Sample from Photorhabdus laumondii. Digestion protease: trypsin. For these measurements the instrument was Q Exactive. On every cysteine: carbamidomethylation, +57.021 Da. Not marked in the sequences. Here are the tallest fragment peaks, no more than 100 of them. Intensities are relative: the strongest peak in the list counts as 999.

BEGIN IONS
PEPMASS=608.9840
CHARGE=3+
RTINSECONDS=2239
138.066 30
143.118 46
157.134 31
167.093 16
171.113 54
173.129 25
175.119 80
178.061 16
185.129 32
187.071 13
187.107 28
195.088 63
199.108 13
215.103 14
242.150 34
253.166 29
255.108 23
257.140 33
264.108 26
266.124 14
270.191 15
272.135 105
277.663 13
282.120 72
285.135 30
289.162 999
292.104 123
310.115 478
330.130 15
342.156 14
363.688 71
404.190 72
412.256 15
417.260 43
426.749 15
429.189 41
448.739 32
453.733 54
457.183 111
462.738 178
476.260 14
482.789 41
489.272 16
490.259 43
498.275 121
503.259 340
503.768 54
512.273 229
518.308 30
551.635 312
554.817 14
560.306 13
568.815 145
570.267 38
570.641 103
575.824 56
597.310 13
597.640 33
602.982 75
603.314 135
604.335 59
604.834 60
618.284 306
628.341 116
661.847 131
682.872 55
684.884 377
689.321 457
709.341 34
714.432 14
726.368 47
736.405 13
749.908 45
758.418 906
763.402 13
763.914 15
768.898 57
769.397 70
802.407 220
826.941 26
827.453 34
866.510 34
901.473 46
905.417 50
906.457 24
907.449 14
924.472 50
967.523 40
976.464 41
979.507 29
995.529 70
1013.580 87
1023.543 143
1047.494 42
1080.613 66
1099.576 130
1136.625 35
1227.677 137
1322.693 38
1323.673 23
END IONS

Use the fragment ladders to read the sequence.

Precursor at m/z 608.9840 and 3+, hence neutral mass 1823.930 Da.

y fragments, read from the C-terminus, starting with one water and one proton (19.018):
y1 175.119: +156.101 = R
y2 289.162: +114.043 = N
y3 404.190: +115.028 = D
y4 503.259: +99.069 = V
y5 618.284: +115.025 = D
y6 689.321: +71.037 = A
y7 802.407: +113.086 = L/I
y8 901.473: +99.066 = V
y10 1099.576: +198.103 = a gap that may be P + T (this step gives no order)
From: last y ion; to: whole peptide (MH+); difference: 725.36 = a gap of unknown composition

From the N-terminus, the b series, with one proton (1.007) as its origin:
b(n) 310.115: +309.108 = a gap of unknown composition
b(n) 457.183: +147.068 = F
b(n) 570.267: +113.084 = L/I
b(n) 726.368: +156.101 = R
b(n) 924.472: +198.104 = a gap that may be P + T (this step gives no order)
b(n) 1023.543: +99.071 = V
b(n) 1136.625: +113.082 = L/I
b(n) 1322.693: +186.068 = a gap that may be W, or A + D, or E + G (this step gives no order)

That gives <309.108>FLR<198.104>VLADVDNR; these steps do not settle the rest. Mass does not tell L from I, so L stands for either.

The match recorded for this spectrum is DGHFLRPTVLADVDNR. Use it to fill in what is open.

The gap of 309.108 is DGH, calculated 309.107.
The gap of 198.104 is PT, calculated 198.100.
Its calculated mass is 1823.928 Da, and the precursor gives 1823.930.

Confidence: confident, 99%
What each peak is: 157.134 = internal LA-CO | 167.093 = internal GH-CO | 175.119 = y(1)+ | 185.129 = internal LA | 187.071 = internal AD | 187.107 = internal DV-CO | 195.088 = internal GH | 199.108 = internal PT | 215.103 = internal DV | 257.140 = internal HF-CO | 270.191 = internal LR | 272.135 = y(2)-NH3+ | 282.120 = a(3)+ | 285.135 = internal HF | 289.162 = y(2)+ | 292.104 = b(3)-H2O+ | 310.115 = b(3)+ | 330.130 = internal DVD | 342.156 = internal GHF | 363.688 = b(6)++ | 404.190 = y(3)+ | 417.260 = internal FLR | 429.189 = a(4)+ | 453.733 = b(8)-H2O++ | 457.183 = b(4)+ | 462.738 = b(8)++ | 503.259 = y(4)+ | 512.273 = b(9)++ | 551.635 = y(14)+++ | 560.306 = b(10)-NH3++ | 568.815 = b(10)++ | 570.267 = b(5)+ | 570.641 = y(15)+++ | 602.982 = p-H2O+++ | 603.314 = p-NH3+++ | 604.335 = b(11)++ | 604.834 = b(11)++ 13C | 618.284 = y(5)+ | 628.341 = y(11)++ | 661.847 = b(12)++ | 684.884 = y(12)++ | 689.321 = y(6)+ | 709.341 = b(6)-NH3+ | 726.368 = b(6)+ | 749.908 = y(13)-NH3++ | 758.418 = y(13)++ | 768.898 = b(14)++ | 769.397 = b(14)++ 13C | 802.407 = y(7)+ | 826.941 = y(14)++ | 827.453 = y(14)++ 13C | 901.473 = y(8)+ | 906.457 = b(8)-H2O+ | 907.449 = b(8)-NH3+ | 924.472 = b(8)+ | 995.529 = a(9)+ | 1023.543 = b(9)+ | 1099.576 = y(10)+ | 1136.625 = b(10)+ | 1322.693 = b(12)+
Further peaks fit a co-eluting peptide: AVAAGMNPMDLK [z=2] - 171.113 = b(2)+ | 242.150 = b(3)+ | 905.417 = y(8)+ | 976.464 = y(9)+ | 1047.494 = y(10)+